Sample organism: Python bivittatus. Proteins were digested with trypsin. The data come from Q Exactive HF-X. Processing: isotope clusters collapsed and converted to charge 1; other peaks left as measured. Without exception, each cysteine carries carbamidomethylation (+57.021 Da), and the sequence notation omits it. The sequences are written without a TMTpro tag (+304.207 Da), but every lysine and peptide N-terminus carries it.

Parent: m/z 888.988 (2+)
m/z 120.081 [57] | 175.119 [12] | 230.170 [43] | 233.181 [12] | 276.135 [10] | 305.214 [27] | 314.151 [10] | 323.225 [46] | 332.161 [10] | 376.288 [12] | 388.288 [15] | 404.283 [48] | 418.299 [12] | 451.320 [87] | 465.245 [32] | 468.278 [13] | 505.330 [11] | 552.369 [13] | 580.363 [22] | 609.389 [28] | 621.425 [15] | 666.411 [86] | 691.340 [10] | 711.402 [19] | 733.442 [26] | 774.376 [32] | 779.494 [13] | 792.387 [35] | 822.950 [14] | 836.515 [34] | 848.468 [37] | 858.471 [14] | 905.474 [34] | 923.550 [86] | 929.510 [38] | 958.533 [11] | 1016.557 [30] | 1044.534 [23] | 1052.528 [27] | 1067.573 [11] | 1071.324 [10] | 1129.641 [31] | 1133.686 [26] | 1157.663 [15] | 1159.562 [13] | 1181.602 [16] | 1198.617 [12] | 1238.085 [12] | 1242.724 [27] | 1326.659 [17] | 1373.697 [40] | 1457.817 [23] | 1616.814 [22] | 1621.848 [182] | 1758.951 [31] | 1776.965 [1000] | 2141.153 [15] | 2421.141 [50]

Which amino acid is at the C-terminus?
That is lysine (K).

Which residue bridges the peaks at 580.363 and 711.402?
Gap: 131.039 | Match: methionine (M) | Residue mass: 131.040

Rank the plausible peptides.
  VTLDDAFMEK (firm)

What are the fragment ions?
imm F = 120.081, intact tag = 305.214, a1 = 376.288, b1 = 404.283, y1 = 451.320, b2 = 505.330, y2 = 580.363, y3 = 711.402, b4 = 733.442, b5 = 848.468, y4 = 858.471, y5 = 929.510, y6 = 1044.534, y7 = 1159.562, b9 = 1326.659, y9 = 1373.697, precursor = 1776.965

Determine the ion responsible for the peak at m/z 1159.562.
m/z 1159.562 is labelled y7, which refers to the last 7 residues (DDAFMEK), charge 1+.

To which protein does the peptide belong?
Pyruvate kinase (PKM, A0A9F2Q4F9), residues 137 to 146.